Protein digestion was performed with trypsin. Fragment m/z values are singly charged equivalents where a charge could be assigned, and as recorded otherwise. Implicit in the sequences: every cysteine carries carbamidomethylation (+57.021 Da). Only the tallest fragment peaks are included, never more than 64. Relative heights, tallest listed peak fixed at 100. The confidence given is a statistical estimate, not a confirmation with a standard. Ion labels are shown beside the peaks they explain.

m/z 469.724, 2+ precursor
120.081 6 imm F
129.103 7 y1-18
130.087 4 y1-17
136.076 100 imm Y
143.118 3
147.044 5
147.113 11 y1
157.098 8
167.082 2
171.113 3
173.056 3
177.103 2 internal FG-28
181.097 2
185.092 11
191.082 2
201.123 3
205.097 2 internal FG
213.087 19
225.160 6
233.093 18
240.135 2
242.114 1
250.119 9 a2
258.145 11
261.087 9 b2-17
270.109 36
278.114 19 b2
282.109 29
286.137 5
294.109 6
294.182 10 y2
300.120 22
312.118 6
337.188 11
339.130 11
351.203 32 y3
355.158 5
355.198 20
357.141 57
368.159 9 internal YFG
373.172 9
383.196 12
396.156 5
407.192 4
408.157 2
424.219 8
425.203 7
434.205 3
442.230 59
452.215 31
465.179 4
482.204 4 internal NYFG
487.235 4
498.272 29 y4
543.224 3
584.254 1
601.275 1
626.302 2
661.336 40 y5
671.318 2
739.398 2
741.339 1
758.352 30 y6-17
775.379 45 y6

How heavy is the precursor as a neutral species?
The calculation (m/z − 1.00728) × 2 returns 937.433 Da.

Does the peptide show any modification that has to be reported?
No modifications to list.

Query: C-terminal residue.
That is lysine (K).

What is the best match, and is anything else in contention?
YNYFGFK (confidence 99%)

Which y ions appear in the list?
y1, y2, y3, y4, y5 and y6.